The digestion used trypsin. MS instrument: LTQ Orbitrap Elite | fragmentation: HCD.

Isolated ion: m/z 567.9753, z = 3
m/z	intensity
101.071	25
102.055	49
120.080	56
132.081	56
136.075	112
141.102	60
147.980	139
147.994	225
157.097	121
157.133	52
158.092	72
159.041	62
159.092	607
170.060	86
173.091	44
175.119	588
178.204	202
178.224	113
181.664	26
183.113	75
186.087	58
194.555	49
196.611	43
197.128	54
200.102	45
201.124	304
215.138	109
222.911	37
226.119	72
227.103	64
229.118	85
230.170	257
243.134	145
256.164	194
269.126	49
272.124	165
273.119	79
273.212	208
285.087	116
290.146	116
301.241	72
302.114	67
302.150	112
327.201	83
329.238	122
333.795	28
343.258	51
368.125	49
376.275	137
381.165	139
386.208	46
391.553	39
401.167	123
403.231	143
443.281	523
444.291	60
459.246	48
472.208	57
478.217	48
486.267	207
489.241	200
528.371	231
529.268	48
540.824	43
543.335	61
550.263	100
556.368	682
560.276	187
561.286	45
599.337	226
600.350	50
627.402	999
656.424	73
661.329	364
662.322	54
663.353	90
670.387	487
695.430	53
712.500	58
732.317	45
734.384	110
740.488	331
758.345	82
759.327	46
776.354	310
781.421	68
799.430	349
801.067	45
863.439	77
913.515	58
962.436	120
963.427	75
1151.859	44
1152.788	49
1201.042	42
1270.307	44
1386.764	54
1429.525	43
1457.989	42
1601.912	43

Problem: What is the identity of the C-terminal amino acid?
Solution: It is arginine (R).

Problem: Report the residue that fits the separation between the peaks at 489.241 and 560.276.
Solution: Observed 71.035, residue mass 71.037, matched to alanine (A).

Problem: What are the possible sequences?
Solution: (tmt)-VNLAIWDTAGQER
P(correct): 0.99

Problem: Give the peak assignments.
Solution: 101.07 [imm(Q)], 102.06 [imm(E)], 158.09 [y1-NH3], 159.09 [imm(W)], 173.09 [internal-TA], 175.12 [y1], 186.09 [internal-GQ], 230.17 [whole tag], 301.24 [a1], 302.11 [internal-WD], 329.24 [b1], 443.28 [b2], 472.21 [y4-NH3], 489.24 [y4], 528.37 [a3], 556.37 [b3], 560.28 [y5], 627.40 [b4], 661.33 [y6], 740.49 [b5], 758.35 [y7-H2O], 759.33 [y7-NH3], 776.35 [y7], 962.44 [y8]

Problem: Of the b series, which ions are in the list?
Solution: b1, b2, b3, b4 and b5.